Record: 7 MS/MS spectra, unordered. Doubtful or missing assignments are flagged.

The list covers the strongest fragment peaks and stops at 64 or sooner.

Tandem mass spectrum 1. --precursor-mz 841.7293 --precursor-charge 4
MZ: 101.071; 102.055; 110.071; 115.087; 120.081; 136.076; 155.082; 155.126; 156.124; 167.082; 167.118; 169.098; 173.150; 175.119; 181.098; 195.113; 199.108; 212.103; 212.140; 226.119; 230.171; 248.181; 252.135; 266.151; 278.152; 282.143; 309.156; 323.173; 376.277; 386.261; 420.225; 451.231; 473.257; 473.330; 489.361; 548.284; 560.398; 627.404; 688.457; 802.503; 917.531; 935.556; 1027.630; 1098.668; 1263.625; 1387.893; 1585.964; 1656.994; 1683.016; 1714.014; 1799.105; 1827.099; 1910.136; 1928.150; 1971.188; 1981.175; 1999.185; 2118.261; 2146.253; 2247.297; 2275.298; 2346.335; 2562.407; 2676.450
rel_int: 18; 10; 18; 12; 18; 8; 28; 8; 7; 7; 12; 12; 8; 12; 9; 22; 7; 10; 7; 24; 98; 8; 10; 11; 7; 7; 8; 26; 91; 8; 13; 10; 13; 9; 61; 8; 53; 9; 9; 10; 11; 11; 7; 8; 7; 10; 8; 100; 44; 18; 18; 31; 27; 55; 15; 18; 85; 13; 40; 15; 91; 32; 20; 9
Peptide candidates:
* (tmt)-GADK(tmt)TVK(tmt)GPDGLTAFEATDNQAIK(tmt), 0.99
Error: +0.7 ppm | Share of listed intensity explained: 72% | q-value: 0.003
Explained peaks: y1 at 376.28 | y2 at 489.36 | y3 at 560.40 | y4 at 688.46 | y5 at 802.50 | y6 at 917.53 | b3 at 473.26 | b7 at 1387.89 | b10 at 1656.99 | b11 at 1714.01 | b12 at 1827.10 | b13 at 1928.15 | b14 at 1999.19 | b15 at 2146.25 | b16 at 2275.30 | b17 at 2346.34 | b19 at 2562.41 | b20 at 2676.45 | b13-H2O at 1910.14 | b14-H2O at 1981.18 | a12 at 1799.11 | a14 at 1971.19 | a15 at 2118.26 | a16 at 2247.30 | int(GP) at 155.08 | imm. Q at 101.07 | imm. E at 102.06 | imm. F at 120.08 | tag ion at 230.17

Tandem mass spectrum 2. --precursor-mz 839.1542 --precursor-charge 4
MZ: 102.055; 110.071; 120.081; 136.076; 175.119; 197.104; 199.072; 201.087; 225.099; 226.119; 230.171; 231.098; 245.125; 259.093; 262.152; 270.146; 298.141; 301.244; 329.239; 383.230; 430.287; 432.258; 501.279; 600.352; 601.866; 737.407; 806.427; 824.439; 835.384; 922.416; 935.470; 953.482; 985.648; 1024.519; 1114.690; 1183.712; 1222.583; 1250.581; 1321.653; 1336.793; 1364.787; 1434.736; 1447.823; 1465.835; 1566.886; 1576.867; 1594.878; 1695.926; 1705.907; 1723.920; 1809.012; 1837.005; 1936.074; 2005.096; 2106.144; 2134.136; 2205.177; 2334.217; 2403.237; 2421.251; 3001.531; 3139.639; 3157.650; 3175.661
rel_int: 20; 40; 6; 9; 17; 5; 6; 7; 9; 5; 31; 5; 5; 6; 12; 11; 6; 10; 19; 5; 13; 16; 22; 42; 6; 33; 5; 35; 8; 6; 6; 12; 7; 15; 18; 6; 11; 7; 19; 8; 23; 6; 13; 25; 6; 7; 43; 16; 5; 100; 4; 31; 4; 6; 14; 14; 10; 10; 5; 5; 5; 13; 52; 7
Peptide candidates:
* (tmt)-VTPTK(tmt)ESYTEEIVS(ph)EAESHVS(ph)GISR, 0.99
Error: -0.2 ppm | Share of listed intensity explained: 80%
Explained peaks: y1 at 175.12 | y2 at 262.15 | y4 at 432.26 | y7 at 835.38 | y8 at 922.42 | b1 at 329.24 | b2 at 430.29 | b5 at 985.65 | b6 at 1114.69 | b8 at 1364.79 | b9 at 1465.84 | b10 at 1594.88 | b11 at 1723.92 | b12 at 1837.01 | b13 at 1936.07 | y2-NH3 at 245.13 | y5-H3PO4 at 501.28 | y6-H3PO4 at 600.35 | y7-H3PO4 at 737.41 | y8-H3PO4 at 824.44 | y9-H3PO4 at 953.48 | y10-H3PO4 at 1024.52 | b7-H2O at 1183.71 | b9-H2O at 1447.82 | b10-H2O at 1576.87 | b11-H2O at 1705.91 | b14-H3PO4 at 2005.10 | b15-H3PO4 at 2134.14 | b16-H3PO4 at 2205.18 | b17-H3PO4 at 2334.22 | b18-H3PO4 at 2421.25 | a1 at 301.24 | a8 at 1336.79 | a10 at 1566.89 | a11 at 1695.93 | a12 at 1809.01 | int(SH-CO) at 197.10 | int(EA) at 201.09 | int(SH) at 225.10 | int(TE) at 231.10 | int(EE) at 259.09 | imm. E at 102.06 | imm. H at 110.07 | imm. Y at 136.08 | tag ion at 230.17

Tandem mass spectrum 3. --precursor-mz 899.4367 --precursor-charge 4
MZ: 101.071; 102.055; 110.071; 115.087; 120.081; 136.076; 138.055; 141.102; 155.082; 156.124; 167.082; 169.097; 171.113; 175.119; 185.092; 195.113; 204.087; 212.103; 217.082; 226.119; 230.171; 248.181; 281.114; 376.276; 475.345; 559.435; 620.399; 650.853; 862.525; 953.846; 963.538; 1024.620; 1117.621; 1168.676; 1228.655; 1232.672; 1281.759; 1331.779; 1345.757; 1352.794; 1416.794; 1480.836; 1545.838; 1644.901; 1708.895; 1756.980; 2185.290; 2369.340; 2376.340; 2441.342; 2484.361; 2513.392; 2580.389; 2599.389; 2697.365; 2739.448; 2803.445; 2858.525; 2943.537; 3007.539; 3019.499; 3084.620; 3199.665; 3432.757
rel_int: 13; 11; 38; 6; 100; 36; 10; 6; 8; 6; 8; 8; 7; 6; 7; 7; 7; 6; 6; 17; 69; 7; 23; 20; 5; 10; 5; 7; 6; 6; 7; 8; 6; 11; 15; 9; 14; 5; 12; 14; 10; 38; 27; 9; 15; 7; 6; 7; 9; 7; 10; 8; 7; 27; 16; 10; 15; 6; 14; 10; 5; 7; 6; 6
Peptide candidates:
* (tmt)-K(tmt)M(ox)GAPESGLAEYLFDK(tmt)HTLGDS(ph)DNES, 0.65
* (tmt)-K(tmt)M(ox)GAPESGLAEYLFDK(tmt)HT(ph)LGDSDNES, 0.25
Positional isomers that this scan does not fully resolve.
Explained peaks for the first candidate: b4 at 862.53 | b8 at 1232.67 | b9 at 1345.76 | b10 at 1416.79 | b11 at 1545.84 | b12 at 1708.90 | b16 at 2441.34 | y2-H2O at 217.08 | b6-CH4SO at 1024.62 | b8-CH4SO at 1168.68 | b9-CH4SO at 1281.76 | b10-CH4SO at 1352.79 | b12-CH4SO at 1644.90 | a1 at 559.44 | int(GAP) at 226.12 | imm. E at 102.06 | imm. H at 110.07 | imm. F at 120.08 | imm. Y at 136.08 | tag ion at 230.17

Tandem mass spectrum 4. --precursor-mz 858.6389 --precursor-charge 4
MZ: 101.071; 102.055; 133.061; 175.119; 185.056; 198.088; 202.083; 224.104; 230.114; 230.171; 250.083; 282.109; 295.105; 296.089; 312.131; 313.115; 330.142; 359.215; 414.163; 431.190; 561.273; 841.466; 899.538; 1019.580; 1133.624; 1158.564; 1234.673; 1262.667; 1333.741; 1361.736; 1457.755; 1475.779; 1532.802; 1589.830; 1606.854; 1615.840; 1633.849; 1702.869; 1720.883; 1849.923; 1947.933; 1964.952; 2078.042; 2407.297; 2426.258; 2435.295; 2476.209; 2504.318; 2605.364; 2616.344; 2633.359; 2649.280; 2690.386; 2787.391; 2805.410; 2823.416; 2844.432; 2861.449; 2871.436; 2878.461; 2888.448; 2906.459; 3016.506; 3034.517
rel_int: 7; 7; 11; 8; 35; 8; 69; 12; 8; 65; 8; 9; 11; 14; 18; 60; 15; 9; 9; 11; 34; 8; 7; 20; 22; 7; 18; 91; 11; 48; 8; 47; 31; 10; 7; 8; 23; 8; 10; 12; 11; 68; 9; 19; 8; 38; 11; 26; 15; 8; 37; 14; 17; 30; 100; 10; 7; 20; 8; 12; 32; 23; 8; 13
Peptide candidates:
* (tmt)-ESDTK(tmt)NEVNGTSEDIK(tmt)S(ph)EGDTQS(ph)N, 0.90
Error: -0.2 ppm | Share of listed intensity explained: 69% | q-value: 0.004
Explained peaks: y1 at 133.06 | b1 at 359.22 | b3 at 561.27 | b5 at 1019.58 | b6 at 1133.62 | b7 at 1262.67 | b8 at 1361.74 | b9 at 1475.78 | b10 at 1532.80 | b11 at 1633.85 | b12 at 1720.88 | b13 at 1849.92 | b14 at 1964.95 | b15 at 2078.04 | b16 at 2435.30 | y2-H3PO4 at 202.08 | y3-H3PO4 at 330.14 | y4-H3PO4 at 431.19 | b11-H2O at 1615.84 | b12-H2O at 1702.87 | b14-NH3 at 1947.93 | b17-H3PO4 at 2504.32 | b18-H3PO4 at 2633.36 | b19-H3PO4 at 2690.39 | b20-H3PO4 at 2805.41 | b21-H3PO4 at 2906.46 | b22-H3PO4 at 3034.52 | a7 at 1234.67 | a8 at 1333.74 | a16 at 2407.30 | int(TQ) at 230.11 | imm. Q at 101.07 | imm. E at 102.06 | tag ion at 230.17

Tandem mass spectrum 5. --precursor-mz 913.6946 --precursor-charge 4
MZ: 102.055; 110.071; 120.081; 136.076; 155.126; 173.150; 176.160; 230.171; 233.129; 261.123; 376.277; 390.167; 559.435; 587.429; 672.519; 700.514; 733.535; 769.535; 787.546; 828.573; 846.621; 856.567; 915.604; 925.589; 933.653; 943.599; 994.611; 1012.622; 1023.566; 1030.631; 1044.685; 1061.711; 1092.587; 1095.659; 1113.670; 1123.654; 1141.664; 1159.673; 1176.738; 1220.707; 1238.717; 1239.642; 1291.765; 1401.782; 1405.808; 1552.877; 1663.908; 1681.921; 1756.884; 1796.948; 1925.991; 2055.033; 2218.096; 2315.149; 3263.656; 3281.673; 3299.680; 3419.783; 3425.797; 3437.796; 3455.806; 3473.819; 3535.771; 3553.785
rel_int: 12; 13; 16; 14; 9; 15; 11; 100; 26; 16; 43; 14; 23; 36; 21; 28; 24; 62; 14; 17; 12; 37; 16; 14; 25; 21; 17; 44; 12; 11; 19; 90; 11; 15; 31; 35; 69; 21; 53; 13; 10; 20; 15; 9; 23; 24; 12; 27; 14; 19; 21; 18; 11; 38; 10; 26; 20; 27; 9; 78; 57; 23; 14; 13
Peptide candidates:
* (tmt)-K(tmt)LSSS(ph)SEPY(ph)EEDEFNDDQSIK(tmt)K(tmt), 0.40
* (tmt)-K(tmt)LSSS(ph)S(ph)EPYEEDEFNDDQSIK(tmt)K(tmt), 0.20
* (tmt)-K(tmt)LSS(ph)SSEPY(ph)EEDEFNDDQSIK(tmt)K(tmt), 0.15
* (tmt)-K(tmt)LSS(ph)SS(ph)EPYEEDEFNDDQSIK(tmt)K(tmt), 0.10
Positional isomers that this scan does not fully resolve.
Explained peaks for the first candidate: y1 at 376.28 | y2 at 733.54 | y3 at 846.62 | y4 at 933.65 | y5 at 1061.71 | y6 at 1176.74 | y7 at 1291.77 | y8 at 1405.81 | y9 at 1552.88 | y10 at 1681.92 | y11 at 1796.95 | y12 at 1925.99 | y13 at 2055.03 | b1 at 587.43 | b2 at 700.51 | b3 at 787.55 | y5-NH3 at 1044.69 | y10-H2O at 1663.91 | b3-H2O at 769.54 | b4-H2O at 856.57 | b5-H3PO4 at 943.60 | b5-H2O at 1023.57 | b6-H3PO4 at 1030.63 | b7-H3PO4 at 1159.67 | b7-H2O at 1239.64 | a1 at 559.44 | a2 at 672.52 | imm. E at 102.06 | imm. F at 120.08 | imm. Y at 136.08 | tag ion at 230.17

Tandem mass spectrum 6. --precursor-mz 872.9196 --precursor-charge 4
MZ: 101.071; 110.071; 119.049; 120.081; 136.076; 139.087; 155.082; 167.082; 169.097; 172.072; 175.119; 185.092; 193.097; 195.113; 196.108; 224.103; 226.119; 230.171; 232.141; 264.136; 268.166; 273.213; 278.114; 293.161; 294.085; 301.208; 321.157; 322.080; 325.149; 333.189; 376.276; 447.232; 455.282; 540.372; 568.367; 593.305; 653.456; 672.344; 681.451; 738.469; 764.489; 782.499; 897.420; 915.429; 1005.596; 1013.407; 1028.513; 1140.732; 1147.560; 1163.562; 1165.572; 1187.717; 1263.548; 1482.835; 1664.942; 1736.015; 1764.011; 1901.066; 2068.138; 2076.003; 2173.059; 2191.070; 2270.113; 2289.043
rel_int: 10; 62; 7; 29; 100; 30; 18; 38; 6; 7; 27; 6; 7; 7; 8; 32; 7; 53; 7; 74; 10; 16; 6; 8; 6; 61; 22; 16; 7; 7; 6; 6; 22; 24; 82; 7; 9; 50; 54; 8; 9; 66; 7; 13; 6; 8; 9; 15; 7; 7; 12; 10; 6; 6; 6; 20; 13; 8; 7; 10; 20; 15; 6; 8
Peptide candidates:
* (tmt)-APGLITPGS(ph)PPPAQQNQYVHISSS(ph)PQNTGR, 0.70
* (tmt)-APGLITPGS(ph)PPPAQQNQYVHIS(ph)SSPQNTGR, 0.15
* (tmt)-APGLITPGS(ph)PPPAQQNQYVHISS(ph)SPQNTGR, 0.10
Positional isomers that this scan does not fully resolve.
Explained peaks for the first candidate: y1 at 175.12 | y2 at 232.14 | y3 at 333.19 | y4 at 447.23 | y6 at 672.34 | y9 at 1013.41 | y11 at 1263.55 | y20 at 2289.04 | b1 at 301.21 | b3 at 455.28 | b4 at 568.37 | b5 at 681.45 | b6 at 782.50 | y9-H3PO4 at 915.43 | y10-H3PO4 at 1028.51 | y11-H3PO4 at 1165.57 | y20-H3PO4 at 2191.07 | b6-H2O at 764.49 | b9-H3PO4 at 1005.60 | a1 at 273.21 | a4 at 540.37 | a5 at 653.46 | parent³⁺ at 1163.56 | int(PG) at 155.08 | int(PA) at 169.10 | int(PP) at 195.11 | int(PQ) at 226.12 | int(PGL) at 268.17 | int(PGS(ph)) at 322.08 | imm. Q at 101.07 | imm. H at 110.07 | imm. Y at 136.08 | tag ion at 230.17

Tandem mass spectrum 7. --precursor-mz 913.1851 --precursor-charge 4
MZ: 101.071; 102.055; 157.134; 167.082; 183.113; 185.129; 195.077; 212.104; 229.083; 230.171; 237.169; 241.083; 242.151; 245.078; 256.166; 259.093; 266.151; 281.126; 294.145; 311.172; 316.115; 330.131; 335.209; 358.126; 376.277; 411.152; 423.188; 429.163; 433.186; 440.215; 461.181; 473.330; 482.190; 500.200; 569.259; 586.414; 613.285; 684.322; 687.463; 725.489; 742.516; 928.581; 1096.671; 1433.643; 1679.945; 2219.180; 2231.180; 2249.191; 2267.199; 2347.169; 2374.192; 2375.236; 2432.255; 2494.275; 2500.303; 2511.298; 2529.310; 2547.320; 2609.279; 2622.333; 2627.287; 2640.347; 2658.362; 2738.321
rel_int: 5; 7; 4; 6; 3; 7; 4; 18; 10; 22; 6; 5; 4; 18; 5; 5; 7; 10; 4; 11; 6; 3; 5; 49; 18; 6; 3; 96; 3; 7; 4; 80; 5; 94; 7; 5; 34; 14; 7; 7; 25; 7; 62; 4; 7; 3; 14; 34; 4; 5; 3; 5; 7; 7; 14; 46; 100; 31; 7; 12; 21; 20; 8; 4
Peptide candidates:
* (ac)-ADEAALALQPGGS(ph)PSAAGADREAASS(ph)PAGEPLRK(tmt), 0.60
* (ac)-ADEAALALQPGGS(ph)PSAAGADREAAS(ph)SPAGEPLRK(tmt), 0.20
* (ac)-ADEAALALQPGGS(ph)PS(ph)AAGADREAASSPAGEPLRK(tmt), 0.05
Positional isomers that this scan does not fully resolve.
Explained peaks for the first candidate: y1 at 376.28 | y4 at 742.52 | y6 at 928.58 | y8 at 1096.67 | y21 at 2347.17 | b2 at 229.08 | b3 at 358.13 | b4 at 429.16 | b5 at 500.20 | b6 at 613.29 | b7 at 684.32 | y4-NH3 at 725.49 | y14-H3PO4 at 1679.95 | y21-H3PO4 at 2249.19 | y25-H3PO4 at 2627.29 | b4-H2O at 411.15 | b5-H2O at 482.19 | a3 at 330.13 | int(AL-CO) at 157.13 | int(AL) at 185.13 | int(PGG) at 212.10 | int(LQ) at 242.15 | int(DE) at 245.08 | int(AAL) at 256.17 | int(DEA) at 316.12 | imm. Q at 101.07 | imm. E at 102.06 | tag ion at 230.17

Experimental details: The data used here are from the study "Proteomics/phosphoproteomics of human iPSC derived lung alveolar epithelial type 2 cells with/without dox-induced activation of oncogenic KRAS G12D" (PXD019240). Organism: Homo sapiens. For digestion, trypsin was used. Which instrument? Q Exactive HF-X. Peaks come from MaxQuant's processed lists, in which most multiply charged fragments are given as 1+.